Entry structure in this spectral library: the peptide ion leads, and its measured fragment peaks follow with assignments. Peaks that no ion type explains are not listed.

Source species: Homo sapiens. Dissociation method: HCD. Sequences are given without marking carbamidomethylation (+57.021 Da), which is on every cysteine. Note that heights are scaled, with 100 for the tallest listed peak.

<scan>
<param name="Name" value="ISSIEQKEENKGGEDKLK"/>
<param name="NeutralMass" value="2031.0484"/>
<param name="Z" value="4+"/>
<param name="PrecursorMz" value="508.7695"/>
<peaks>
  <peak mz="129.102" relInt="100" ion="y1-H2O"/>
  <peak mz="130.086" relInt="18" ion="y1-NH3"/>
  <peak mz="147.076" relInt="22" ion="internal-SS-CO"/>
  <peak mz="147.112" relInt="29" ion="y1"/>
  <peak mz="173.128" relInt="90" ion="a2"/>
  <peak mz="175.071" relInt="17" ion="internal-SS"/>
  <peak mz="201.123" relInt="33" ion="b2"/>
  <peak mz="260.196" relInt="23" ion="y2"/>
  <peak mz="270.144" relInt="31" ion="b3-H2O"/>
  <peak mz="388.290" relInt="19" ion="y3"/>
  <peak mz="611.315" relInt="12" ion="y16^3"/>
  <peak mz="611.648" relInt="17" ion="y16^3 13C"/>
  <peak mz="623.814" relInt="13" ion="y11^2"/>
  <peak mz="640.325" relInt="20" ion="y17^3"/>
  <peak mz="687.862" relInt="20" ion="y12^2"/>
  <peak mz="689.378" relInt="12" ion="y6"/>
  <peak mz="743.378" relInt="26" ion="y13-NH3^2"/>
  <peak mz="746.400" relInt="60" ion="y7"/>
  <peak mz="751.891" relInt="15" ion="y13^2"/>
  <peak mz="807.407" relInt="23" ion="y14-H2O^2"/>
  <peak mz="807.905" relInt="34" ion="y14-NH3^2"/>
  <peak mz="816.412" relInt="49" ion="y14^2"/>
  <peak mz="872.952" relInt="15" ion="y15^2"/>
</peaks>
</scan>
ID confidence: 99%

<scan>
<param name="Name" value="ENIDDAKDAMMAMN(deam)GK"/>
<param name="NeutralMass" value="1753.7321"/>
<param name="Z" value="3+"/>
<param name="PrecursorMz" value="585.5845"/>
<peaks>
  <peak mz="129.102" relInt="100" ion="y1-H2O"/>
  <peak mz="147.112" relInt="24" ion="y1"/>
  <peak mz="204.134" relInt="41" ion="y2"/>
  <peak mz="226.082" relInt="9" ion="b2-H2O"/>
  <peak mz="244.093" relInt="17" ion="b2"/>
  <peak mz="319.163" relInt="39" ion="y3"/>
  <peak mz="450.201" relInt="20" ion="y4"/>
  <peak mz="521.239" relInt="32" ion="y5"/>
  <peak mz="652.276" relInt="29" ion="y6"/>
  <peak mz="969.387" relInt="9" ion="y9"/>
</peaks>
</scan>
ID confidence: 99%